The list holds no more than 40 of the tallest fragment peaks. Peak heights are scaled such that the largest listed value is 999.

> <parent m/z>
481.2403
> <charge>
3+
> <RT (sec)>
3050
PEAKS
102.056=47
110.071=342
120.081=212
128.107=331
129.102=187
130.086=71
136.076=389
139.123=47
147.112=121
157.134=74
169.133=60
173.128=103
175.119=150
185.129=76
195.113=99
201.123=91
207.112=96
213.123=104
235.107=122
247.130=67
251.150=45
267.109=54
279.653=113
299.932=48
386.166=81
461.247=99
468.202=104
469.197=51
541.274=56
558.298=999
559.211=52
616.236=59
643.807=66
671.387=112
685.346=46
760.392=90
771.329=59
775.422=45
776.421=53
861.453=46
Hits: {"[Acetyl]-LGYEEHIPGQTR": 0.85}
Calculated monoisotopic mass: 1440.6997 Da | Precursor mass error: -0.5 ppm | Explained intensity: 65% | Cleavages seen: 6 of 11 | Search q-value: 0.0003 | Protein: Clustered mitochondria protein homolog (Cluh, Q5SW19) | Protein's organism: Mus musculus
Peak assignments:
175.119  y1
461.247  y4
558.298  y5
279.653  y5^2
671.387  y6
643.807  y11^2
213.123  b2
771.329  b6
386.166  b6^2
541.274  y5-NH3
195.113  b2-H2O
128.107  a1
185.129  a2
251.150  int. HI
267.109  int. EH
559.211  int. YEEH
102.056  imm(E)
110.071  imm(H)
136.076  imm(Y)

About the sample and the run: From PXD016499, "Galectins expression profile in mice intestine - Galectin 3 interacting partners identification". The sample comes from Mus musculus. Conditions of this sample: strain: C57BL/6; material: jejunum enterocytes. The enzyme used for digestion was trypsin. Precursor fragmentation: HCD.